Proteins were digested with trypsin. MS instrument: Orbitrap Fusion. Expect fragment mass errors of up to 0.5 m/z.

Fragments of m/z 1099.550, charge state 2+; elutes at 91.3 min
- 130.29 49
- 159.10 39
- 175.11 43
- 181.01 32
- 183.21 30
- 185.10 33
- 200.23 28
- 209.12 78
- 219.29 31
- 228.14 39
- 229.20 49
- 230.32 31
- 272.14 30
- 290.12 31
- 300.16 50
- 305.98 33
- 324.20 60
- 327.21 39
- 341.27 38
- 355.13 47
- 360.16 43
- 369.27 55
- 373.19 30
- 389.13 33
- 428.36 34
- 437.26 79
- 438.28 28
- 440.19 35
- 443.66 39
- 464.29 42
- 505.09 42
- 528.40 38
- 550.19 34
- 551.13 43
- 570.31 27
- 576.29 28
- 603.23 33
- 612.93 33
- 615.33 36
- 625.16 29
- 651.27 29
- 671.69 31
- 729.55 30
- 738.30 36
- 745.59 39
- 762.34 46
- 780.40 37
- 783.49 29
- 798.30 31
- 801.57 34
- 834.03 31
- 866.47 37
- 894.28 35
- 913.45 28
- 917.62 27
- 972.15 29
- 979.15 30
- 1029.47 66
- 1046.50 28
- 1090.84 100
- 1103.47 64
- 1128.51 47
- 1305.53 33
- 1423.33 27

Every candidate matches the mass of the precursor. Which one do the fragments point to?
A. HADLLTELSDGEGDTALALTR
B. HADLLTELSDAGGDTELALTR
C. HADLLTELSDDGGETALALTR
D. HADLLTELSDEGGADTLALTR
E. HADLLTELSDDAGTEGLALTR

Answer: A
Count the b and y ions that match: 14 for A, 10 for B, 11 for C, 12 for D and 11 for E.

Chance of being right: 99%
Assignments: 1090.84 [precursor-H2O^2+]; 437.26 [b(4)]; 209.12 [b(2)]; 1103.47 [y(11)]; 324.20 [b(3)]; 175.11 [y(1)]; 745.59 [y(7)]; 780.40 [b(7)]; 550.19 [b(5)]; 1305.53 [y(13)]; 389.13 [y(3)]; 181.01 [a(2)]; 651.27 [b(6)]; 438.28 [b(4) iso1]; 1046.50 [y(10)]; 917.62 [y(9)]